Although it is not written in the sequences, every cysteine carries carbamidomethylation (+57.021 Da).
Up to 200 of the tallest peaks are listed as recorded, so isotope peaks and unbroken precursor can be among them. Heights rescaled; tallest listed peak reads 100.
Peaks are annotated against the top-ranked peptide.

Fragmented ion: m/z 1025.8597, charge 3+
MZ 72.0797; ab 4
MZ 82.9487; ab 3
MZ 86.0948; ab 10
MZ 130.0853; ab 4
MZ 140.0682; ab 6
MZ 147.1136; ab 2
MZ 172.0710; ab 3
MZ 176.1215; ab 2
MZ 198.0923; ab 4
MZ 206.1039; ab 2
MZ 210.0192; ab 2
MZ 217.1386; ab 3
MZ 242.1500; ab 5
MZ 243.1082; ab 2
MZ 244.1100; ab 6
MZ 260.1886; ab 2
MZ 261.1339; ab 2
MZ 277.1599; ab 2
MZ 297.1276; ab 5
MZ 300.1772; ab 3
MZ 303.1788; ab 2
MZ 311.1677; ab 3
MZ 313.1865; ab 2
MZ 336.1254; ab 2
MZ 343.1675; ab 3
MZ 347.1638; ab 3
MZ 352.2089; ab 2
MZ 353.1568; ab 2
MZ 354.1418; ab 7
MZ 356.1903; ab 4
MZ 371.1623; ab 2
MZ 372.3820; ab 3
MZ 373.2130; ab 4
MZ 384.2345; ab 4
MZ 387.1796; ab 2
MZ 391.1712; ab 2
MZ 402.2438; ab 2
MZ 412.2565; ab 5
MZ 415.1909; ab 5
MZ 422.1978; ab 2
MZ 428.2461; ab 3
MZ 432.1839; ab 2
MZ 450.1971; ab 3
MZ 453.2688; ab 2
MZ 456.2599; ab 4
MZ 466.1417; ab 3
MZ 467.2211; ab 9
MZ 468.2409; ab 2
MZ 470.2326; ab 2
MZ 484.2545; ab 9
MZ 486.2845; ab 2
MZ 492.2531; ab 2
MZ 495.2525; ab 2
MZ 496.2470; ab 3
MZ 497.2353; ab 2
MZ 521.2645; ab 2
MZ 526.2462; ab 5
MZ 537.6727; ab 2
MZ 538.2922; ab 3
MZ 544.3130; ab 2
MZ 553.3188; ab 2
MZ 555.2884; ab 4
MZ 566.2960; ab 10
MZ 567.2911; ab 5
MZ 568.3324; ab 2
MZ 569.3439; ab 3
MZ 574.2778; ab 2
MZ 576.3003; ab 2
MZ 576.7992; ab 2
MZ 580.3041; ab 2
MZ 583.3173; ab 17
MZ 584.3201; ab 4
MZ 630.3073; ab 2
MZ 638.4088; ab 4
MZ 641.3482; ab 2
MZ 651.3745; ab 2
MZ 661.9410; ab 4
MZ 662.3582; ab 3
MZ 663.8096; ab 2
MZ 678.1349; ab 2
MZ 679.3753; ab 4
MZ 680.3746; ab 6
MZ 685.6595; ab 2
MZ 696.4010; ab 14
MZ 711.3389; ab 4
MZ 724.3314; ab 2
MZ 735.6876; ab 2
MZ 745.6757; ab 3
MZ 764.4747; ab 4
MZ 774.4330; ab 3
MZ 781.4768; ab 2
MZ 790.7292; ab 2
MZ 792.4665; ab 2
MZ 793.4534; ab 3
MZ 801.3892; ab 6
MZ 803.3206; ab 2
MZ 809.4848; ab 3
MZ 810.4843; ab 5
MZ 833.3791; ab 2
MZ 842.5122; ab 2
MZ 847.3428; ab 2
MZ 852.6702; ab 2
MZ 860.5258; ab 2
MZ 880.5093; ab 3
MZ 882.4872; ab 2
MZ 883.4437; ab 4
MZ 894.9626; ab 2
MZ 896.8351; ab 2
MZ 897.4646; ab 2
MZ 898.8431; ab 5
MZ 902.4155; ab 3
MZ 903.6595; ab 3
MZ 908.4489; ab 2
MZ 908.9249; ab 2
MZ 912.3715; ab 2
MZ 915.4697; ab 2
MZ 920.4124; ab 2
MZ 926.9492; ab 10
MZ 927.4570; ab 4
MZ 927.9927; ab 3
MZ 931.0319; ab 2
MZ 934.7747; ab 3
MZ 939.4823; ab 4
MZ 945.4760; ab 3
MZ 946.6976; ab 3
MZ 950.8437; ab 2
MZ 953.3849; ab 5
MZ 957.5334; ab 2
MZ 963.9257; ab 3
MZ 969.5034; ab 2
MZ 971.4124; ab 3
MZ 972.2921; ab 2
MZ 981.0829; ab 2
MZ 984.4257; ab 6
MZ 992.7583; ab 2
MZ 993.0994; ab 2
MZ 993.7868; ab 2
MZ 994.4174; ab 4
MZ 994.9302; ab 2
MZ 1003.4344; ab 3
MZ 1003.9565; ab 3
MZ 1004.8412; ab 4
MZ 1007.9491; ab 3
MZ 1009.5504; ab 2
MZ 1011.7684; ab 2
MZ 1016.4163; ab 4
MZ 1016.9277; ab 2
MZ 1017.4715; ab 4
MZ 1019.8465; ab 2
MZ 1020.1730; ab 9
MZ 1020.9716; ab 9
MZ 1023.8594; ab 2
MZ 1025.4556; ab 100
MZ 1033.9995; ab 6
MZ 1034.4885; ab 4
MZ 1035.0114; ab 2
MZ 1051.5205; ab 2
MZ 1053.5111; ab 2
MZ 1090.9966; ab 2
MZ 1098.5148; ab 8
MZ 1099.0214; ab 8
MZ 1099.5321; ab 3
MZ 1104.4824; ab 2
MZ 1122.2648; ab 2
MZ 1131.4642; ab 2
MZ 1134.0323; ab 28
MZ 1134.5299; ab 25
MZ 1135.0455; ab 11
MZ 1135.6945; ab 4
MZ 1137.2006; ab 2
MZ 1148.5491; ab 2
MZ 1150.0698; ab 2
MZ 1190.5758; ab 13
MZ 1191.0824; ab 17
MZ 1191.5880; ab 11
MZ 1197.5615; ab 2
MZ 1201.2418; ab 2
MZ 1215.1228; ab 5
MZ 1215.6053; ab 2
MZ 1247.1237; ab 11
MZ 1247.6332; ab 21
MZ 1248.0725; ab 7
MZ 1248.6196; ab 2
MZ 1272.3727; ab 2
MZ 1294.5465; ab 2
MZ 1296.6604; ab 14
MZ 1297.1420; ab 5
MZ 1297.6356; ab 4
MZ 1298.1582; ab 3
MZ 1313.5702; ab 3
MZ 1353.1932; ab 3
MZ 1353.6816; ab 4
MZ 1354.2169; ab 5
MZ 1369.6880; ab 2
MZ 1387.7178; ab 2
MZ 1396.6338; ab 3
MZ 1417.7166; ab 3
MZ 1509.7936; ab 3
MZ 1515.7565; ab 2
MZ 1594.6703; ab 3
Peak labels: 147.1136 y1 +K, 801.3892 y7, 1051.5205 y9 +HL, 883.4437 y15(2+), 926.9492 y16(2+) +S, 1033.9995 y18(2+) +DV, 1098.5148 y19(2+) +E, 1134.0323 y20(2+) +A, 1190.5758 y21(2+) +I, 1247.1237 y22(2+) +L, 1296.6604 y23(2+) +V, 1353.1932 y24(2+) +L, 172.0710 b2 +GN, 243.1082 b3 +A, 371.1623 b4 +Q, 484.2545 b5 +L, 583.3173 b6 +V, 696.4010 b7 +L, 809.4848 b8 +I, 880.5093 b9 +A, 1009.5504 b10 +E, 130.0853 y1-17, 897.4646 y8-17, 1215.1228 y22-64(2+), 353.1568 b4-18, 354.1418 b4-17, 467.2211 b5-17, 566.2960 b6-17, 679.3753 b7-17, 792.4665 b8-17, 1019.8465 precursor-18(3+), 1020.1730 precursor-17(3+), 242.1500 QL internal, 313.1865 AQL internal, 412.2565 AQLV internal, 453.2688 LPEL internal, 526.2462 PELAD internal, 72.0797 imm. V, 86.0948 imm. L/I, 584.3201 b6 M+1, 927.4570 y16(2+) M+1, 1099.0214 y19(2+) M+1, 1099.5321 y19(2+) M+2, 1134.5299 y20(2+) M+1, 1191.0824 y21(2+) M+1, 1191.5880 y21(2+) M+2, 1247.6332 y22(2+) M+1
Peptide call: GNAQLVLIAEDVSPEEIVM(+15.99)HLPELADEK
Probability: 0.90
Elemental formula: C134H219N33O47S
Theoretical neutral mass: 3074.5482 Da
Precursor error: +3.0 ppm
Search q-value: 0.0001
Protein's organism: Haloferax mediterranei
Residues the ladder does not order: G1-N2, D11-V12, P14-M19, H20-L21, P22-E27

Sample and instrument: Organism of origin: Haloferax mediterranei ATCC 33500. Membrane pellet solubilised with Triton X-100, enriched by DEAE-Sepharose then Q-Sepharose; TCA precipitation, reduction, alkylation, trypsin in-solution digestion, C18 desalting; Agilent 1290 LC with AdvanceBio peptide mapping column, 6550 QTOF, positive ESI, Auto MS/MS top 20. Conditions of this sample: strain: R-4 (ATCC 33500); material: membrane fraction (detergent micelles); genotype: wild type; treatment: anaerobic with 50 mM nitrate (denitrifying); time: 6 days anaerobic incubation; medium: 20% salt water with 0.5% yeast extract; extract: Triton X-100 solubilised membrane proteins; method: reversed-phase peptide LC, positive ESI QTOF, Auto MS/MS. Proteolysis was carried out with trypsin. Peptide fragmentation: CID.